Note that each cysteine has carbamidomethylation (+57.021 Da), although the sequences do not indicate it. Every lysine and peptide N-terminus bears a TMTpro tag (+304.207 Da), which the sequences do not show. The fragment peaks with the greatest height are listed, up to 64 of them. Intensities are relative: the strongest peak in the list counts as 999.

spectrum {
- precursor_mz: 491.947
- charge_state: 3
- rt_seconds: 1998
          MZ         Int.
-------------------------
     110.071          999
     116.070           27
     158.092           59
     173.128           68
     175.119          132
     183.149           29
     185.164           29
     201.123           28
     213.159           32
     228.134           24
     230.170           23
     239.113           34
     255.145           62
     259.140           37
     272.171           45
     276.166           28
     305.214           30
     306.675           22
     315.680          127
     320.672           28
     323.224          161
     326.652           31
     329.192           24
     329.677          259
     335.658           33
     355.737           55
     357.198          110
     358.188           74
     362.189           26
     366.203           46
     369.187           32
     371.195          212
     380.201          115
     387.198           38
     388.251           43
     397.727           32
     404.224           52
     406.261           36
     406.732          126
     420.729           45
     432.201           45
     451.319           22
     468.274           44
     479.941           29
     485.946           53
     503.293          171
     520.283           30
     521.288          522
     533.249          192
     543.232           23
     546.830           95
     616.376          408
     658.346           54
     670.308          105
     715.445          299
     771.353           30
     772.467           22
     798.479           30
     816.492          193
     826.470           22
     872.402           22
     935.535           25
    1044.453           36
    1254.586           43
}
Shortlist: {"TDHTVLVQTR": 0.99}
Cleavages seen: 9 of 9
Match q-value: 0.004
Protein: Fibronectin (FN1, P02751)
Fragment assignments: y_1+ at 175.119 | y_2+ at 276.166 | y_3+ at 404.224 | y_4+ at 503.293 | y_5+ at 616.376 | y_6+ at 715.445 | y_7+ at 816.492 | b_1+ at 406.261 | b_2+ at 521.288 | b_3+ at 658.346 | b_3++ at 329.677 | b_4++ at 380.201 | y_1-NH3+ at 158.092 | y_2-NH3+ at 259.140 | y_3-NH3+ at 387.198 | y_7-H2O+ at 798.479 | y_8-H2O+ at 935.535 | y_8-H2O++ at 468.274 | b_3-H2O++ at 320.672 | b_4-H2O++ at 371.195 | b_5-H2O++ at 420.729 | precursor-H2O+++ at 485.946 | internal TV-CO at 173.128 | internal VL-CO at 185.164 | internal TV at 201.123 | internal VL at 213.159 | internal VQ at 228.134 | internal HT at 239.113 | imm H at 110.071 | whole tag at 305.214

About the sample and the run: Sample from Homo sapiens. The protease used was trypsin. Measured on Orbitrap Exploris 480 (HCD).